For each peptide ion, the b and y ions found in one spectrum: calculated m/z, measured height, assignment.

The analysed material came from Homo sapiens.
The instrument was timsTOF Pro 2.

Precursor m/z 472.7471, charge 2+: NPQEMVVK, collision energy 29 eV
246.181/78% [y2] 340.162/50% [b3] 345.250/56% [y3] 469.204/46% [b4] 476.290/22% [y4]
600.245/100% [b5] 605.333/72% [y5] 699.313/100% [b6] 733.391/88% [y6] 830.444/64% [y7]

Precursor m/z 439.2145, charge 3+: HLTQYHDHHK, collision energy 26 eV
251.150/54% [b2] 284.172/53% [y2] 352.198/57% [b3] 421.231/16% [y3] 448.206/85% [b7++]
480.257/100% [b4] 533.247/72% [y8++] 536.258/64% [y4] 585.265/70% [b9++] 589.789/44% [y9++]
643.320/57% [b5] 673.316/25% [y5] 836.380/38% [y6] 895.406/46% [b7]

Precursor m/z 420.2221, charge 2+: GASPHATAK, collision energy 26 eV
319.198/100% [y3] 390.235/31% [y4] 527.294/15% [y5] 624.346/29% [y6] 693.331/35% [b8]
711.378/14% [y7] 782.416/13% [y8]

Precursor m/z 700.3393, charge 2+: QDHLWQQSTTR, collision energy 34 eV
377.214/13% [y3] 381.152/51% [b3] 464.246/39% [y4] 494.236/25% [b4] 592.305/61% [y5]
680.315/21% [b5] 720.363/95% [y6] 906.443/100% [y7] 1019.527/35% [y8] 1156.586/22% [y9]

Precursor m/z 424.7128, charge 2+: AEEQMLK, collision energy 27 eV
260.197/48% [y2] 391.237/53% [y3] 458.188/47% [b4] 519.296/77% [y4] 648.339/100% [y5]
777.381/51% [y6]

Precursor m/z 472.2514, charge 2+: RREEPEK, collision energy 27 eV
313.210/32% [b2] 373.208/100% [y3] 442.252/23% [b3] 502.251/82% [y4] 571.295/93% [b4]
787.394/80% [y6] 797.390/52% [b6]

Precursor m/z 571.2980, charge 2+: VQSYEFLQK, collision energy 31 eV
228.134/80% [b2] 275.171/78% [y2] 388.255/59% [y3] 535.324/80% [y4] 607.272/71% [b5]
664.366/63% [y5] 827.430/73% [y6] 914.462/94% [y7] 1042.520/100% [y8]

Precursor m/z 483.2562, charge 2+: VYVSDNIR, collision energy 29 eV
362.207/19% [b3] 402.246/18% [y3] 517.273/28% [y4] 604.305/74% [y5] 678.309/24% [b6]
703.373/100% [y6] 866.437/7% [y7]

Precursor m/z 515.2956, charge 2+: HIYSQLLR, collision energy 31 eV
251.150/20% [b2] 288.203/9% [y2] 401.287/47% [y3] 414.214/35% [b3] 529.346/25% [y4]
616.378/8% [y5] 779.441/100% [y6] 892.525/36% [y7]

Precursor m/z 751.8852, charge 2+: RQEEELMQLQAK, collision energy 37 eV
218.150/33% [y2] 346.208/30% [y3] 459.293/100% [y4] 543.252/48% [b4] 672.295/35% [b5]
718.392/13% [y6] 785.379/27% [b6] 916.419/24% [b7] 1044.478/40% [b8] 1157.562/14% [b9]

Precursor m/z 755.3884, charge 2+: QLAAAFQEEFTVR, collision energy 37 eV
242.150/24% [b2] 274.187/18% [y2] 313.187/94% [b3] 375.235/76% [y3] 384.224/72% [b4]
455.261/20% [b5] 522.303/79% [y4] 602.330/27% [b6] 651.346/48% [y5] 780.389/67% [y6]
859.431/25% [b8] 908.447/57% [y7] 988.473/9% [b9] 1055.516/100% [y8] 1126.553/52% [y9]
1197.590/44% [y10] 1268.627/48% [y11] 1381.711/22% [y12]

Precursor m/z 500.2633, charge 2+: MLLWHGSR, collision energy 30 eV
245.132/26% [b2] 319.172/23% [y3] 358.216/17% [b3] 456.231/90% [y4] 642.311/59% [y5]
681.354/5% [b5] 738.376/28% [b6] 755.395/100% [y6] 868.479/15% [y7]

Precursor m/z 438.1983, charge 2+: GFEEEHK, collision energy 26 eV
284.172/31% [y2] 334.140/13% [b3] 413.214/20% [y3] 542.257/40% [y4] 592.225/14% [b5]
671.299/100% [y5] 818.368/4% [y6]